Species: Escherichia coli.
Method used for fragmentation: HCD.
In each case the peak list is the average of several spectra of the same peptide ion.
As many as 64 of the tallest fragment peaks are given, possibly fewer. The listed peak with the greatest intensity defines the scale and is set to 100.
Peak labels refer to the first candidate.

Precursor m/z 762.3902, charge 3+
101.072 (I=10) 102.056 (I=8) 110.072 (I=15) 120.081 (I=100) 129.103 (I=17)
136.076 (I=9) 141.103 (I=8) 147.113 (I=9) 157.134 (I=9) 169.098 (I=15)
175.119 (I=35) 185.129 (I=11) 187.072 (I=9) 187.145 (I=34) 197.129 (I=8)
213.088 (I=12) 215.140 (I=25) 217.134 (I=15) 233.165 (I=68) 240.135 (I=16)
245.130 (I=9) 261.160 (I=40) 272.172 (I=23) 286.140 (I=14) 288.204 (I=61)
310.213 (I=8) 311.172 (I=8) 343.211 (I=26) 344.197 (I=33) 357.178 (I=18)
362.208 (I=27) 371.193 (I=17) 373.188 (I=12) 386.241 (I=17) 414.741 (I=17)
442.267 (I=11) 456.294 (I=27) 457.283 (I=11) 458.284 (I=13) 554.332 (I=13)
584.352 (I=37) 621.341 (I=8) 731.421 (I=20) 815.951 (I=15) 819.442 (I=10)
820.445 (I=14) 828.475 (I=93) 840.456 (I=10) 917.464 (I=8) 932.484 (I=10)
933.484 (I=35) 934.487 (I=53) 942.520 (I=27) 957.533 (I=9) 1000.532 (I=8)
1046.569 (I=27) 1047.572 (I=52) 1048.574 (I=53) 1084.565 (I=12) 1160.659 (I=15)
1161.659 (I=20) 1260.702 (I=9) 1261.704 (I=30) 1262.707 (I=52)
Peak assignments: 101.072 immonium Q; 102.056 immonium E; 120.081 immonium F; 157.134 a2; 175.119 y1; 185.129 b2; 272.172 y2; 286.140 GEV internal; 343.211 y3; 357.178 AGEV internal; 371.193 b4; 373.188 PFQ internal; 414.741 y7 2+; 456.294 y4; 584.352 y5; 731.421 y6; 828.475 y7; 840.456 b8; 942.520 y8
Sequence: IAGEVIQEPDSGFNPFQIAPR
Match confidence: 99%
Mods: none; Molecular formula: C103H157N27O32; Matched intensity: 35%; Bond coverage: 11 of 20